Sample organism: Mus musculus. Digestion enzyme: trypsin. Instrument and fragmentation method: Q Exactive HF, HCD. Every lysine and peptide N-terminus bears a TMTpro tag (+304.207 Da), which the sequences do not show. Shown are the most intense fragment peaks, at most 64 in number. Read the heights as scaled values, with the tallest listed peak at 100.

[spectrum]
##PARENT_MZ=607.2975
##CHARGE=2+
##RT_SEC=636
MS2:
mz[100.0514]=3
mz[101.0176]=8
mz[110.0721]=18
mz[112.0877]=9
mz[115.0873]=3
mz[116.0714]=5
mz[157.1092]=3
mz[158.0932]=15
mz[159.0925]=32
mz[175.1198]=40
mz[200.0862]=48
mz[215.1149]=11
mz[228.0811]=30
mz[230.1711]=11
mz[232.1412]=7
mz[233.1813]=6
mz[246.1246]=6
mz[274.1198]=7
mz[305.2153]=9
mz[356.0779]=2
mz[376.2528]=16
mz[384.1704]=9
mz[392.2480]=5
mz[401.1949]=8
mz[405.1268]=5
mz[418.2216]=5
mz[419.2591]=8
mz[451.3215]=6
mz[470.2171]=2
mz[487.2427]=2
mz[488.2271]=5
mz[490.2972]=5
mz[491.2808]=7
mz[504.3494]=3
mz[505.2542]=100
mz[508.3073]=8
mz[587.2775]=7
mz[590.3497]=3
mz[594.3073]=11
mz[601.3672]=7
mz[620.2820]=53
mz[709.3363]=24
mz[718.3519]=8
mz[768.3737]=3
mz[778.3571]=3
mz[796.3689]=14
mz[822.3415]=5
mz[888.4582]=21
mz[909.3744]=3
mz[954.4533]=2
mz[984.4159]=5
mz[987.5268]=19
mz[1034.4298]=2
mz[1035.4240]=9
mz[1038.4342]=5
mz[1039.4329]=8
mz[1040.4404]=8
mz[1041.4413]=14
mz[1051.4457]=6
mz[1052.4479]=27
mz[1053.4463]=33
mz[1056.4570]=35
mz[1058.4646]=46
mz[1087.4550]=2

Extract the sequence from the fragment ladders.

Given a precursor m/z of 607.2975 and a charge of 2+, the neutral mass equals 1212.580 Da.

With water plus a proton (19.018) as the starting point, the y ladder from the C-terminus reads:
y1 175.1198: +156.1020 = R
y2 232.1412: +57.0214 = G
y3 418.2216: +186.0804 = W
y4 505.2542: +87.0326 = S
y5 620.2820: +115.0278 = D
y7 822.3415: +202.0595 = a gap that may be A + M, or C + V, or D + S (this step gives no order)
From the last y ion up to MH+: 391.25 = S with the terminal +304.21

From the N-terminus, the b series, with one proton (1.007) as its origin:
b1 392.2480: +391.2407 = S with the terminal +304.21
b3 594.3073: +202.0593 = a gap that may be A + M, or C + V, or D + S (this step gives no order)
b4 709.3363: +115.0290 = D
b5 796.3689: +87.0326 = S
Step from the final b ion to the whole peptide (MH+ - H2O): 399.21 = a gap of unknown composition

These singly charged ions give only part of the sequence: S[202.0593]DSWGR.

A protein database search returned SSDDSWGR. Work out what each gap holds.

202.0593 = SD (calculated 202.059)
Calculated mass 1212.570 Da; observed 1212.580 Da.

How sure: firm
What each peak is:
- 112.09: imm(R-17)
- 157.11: y1-18
- 158.09: y1-17
- 159.09: imm(W)
- 175.12: y1
- 215.11: y2-17
- 232.14: y2
- 246.12: int SW-28
- 274.12: int SW
- 305.22: tag ion
- 392.25: b1
- 401.19: y3-17
- 405.13: int SDDS
- 418.22: y3
- 487.24: y4-18
- 488.23: y4-17
- 505.25: y4
- 594.31: b3
- 620.28: y5
- 709.34: b4
- 768.37: a5
- 778.36: b5-18
- 796.37: b5
- 822.34: y7